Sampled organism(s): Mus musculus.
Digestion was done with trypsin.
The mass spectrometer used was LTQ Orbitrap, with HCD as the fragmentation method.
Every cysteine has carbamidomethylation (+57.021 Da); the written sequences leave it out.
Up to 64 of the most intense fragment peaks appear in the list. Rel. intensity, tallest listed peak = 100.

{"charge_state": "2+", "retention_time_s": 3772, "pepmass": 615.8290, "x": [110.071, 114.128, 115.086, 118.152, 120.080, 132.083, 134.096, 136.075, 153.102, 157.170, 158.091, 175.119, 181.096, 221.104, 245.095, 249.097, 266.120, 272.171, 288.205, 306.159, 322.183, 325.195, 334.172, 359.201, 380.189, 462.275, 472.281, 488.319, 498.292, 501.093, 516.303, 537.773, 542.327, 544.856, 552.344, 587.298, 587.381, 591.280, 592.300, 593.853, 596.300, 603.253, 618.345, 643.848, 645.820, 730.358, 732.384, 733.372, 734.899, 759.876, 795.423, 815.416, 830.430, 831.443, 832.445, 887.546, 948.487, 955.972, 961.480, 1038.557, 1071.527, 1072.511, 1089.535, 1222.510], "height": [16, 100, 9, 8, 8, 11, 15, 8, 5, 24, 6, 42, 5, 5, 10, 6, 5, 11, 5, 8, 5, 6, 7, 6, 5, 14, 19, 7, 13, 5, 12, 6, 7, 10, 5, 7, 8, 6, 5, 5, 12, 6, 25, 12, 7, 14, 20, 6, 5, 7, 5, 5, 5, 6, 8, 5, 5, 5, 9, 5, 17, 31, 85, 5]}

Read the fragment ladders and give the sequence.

The precursor m/z of 615.8290 at charge 2+ translates to a neutral mass of 1229.643 Da.

For the y series, read from the C-terminus and start from water plus a proton (19.018):
y1 175.119: +156.101 = R
y2 288.205: +113.086 = L/I
y? 618.345: +330.140 = residues not identified by this step
y? 733.372: +115.027 = D
y? 832.445: +99.073 = V
y? 961.480: +129.035 = E
y? 1089.535: +128.055 = Q
Whole peptide (MH+) minus the last y ion: 141.12 = L/I with the terminal +28.03

Partial sequence: (+28.03)-LQEVD[330.140]LR. Mass does not tell L from I, so L stands for either.

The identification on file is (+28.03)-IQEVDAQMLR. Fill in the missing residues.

330.140: AQM, 330.136 by calculation
Its calculated mass is 1229.644 Da, and the precursor gives 1229.643.

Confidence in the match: 0.90
Marked peaks:
  114.128 a1
  1089.535 y9
  175.119 y1
  1072.511 y9-NH3
  618.345 y5
  1071.527 y9-H2O
  498.292 b4
  596.300 b5-NH3
  961.480 y8
  832.445 y7
  733.372 y6
  158.091 y1-NH3
  815.416 y7-NH3
  288.205 y2